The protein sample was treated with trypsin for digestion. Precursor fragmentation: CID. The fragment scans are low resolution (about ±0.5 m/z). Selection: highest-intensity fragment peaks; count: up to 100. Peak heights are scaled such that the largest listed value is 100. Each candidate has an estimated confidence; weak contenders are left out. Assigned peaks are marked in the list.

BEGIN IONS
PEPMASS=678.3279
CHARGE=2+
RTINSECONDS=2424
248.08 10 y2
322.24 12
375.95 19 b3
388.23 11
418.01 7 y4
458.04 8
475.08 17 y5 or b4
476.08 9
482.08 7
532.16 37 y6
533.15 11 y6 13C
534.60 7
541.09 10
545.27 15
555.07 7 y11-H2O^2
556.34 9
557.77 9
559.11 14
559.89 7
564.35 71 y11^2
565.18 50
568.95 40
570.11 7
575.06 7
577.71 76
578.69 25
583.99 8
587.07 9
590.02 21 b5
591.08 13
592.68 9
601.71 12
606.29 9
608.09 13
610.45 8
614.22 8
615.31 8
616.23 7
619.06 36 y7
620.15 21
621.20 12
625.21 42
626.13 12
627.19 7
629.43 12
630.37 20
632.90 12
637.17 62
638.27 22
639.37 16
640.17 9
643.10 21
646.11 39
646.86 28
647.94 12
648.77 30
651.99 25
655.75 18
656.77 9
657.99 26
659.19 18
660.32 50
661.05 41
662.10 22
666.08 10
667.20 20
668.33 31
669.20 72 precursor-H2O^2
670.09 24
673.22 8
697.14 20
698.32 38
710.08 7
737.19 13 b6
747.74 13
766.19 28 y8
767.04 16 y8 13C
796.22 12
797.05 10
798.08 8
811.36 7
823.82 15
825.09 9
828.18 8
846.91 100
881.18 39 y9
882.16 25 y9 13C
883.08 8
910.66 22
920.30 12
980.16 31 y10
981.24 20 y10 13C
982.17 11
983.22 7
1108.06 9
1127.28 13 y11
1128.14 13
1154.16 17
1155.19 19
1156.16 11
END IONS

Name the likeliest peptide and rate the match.
VEM(+15.99)VDFSGGGITK, 99%